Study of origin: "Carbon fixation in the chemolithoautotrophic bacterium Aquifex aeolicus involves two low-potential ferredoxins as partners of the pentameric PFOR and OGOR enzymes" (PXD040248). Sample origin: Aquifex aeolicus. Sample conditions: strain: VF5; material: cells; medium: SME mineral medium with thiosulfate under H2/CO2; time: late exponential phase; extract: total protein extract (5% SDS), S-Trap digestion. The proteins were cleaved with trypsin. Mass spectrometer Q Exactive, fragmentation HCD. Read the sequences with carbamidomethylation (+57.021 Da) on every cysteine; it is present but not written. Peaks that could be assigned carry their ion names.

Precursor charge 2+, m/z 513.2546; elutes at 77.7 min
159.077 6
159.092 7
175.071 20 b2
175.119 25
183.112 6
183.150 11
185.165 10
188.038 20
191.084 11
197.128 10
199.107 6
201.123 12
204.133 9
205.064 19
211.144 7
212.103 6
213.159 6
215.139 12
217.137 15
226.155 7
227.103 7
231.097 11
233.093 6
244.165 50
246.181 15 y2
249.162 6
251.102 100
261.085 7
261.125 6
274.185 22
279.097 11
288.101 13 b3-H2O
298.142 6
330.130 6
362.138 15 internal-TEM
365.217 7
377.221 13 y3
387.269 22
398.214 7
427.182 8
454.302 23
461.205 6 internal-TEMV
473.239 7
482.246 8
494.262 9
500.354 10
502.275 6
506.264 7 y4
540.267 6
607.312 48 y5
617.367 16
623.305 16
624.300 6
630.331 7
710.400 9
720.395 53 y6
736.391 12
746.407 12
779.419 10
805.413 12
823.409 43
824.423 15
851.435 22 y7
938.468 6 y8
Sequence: SSMLTEMVK
Estimated probability: 0.99
Also possible: none
Formula: C42H76N10O15S2
Precursor mass error: +1.3 ppm
Intensity explained: 23%
Bonds covered: 7 of 8
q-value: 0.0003
Taxon: Aquifex aeolicus
Neutral mass: 1024.495 Da
Specificity: one end was not made by the enzyme
Order not fixed by the main ion series: V8-K9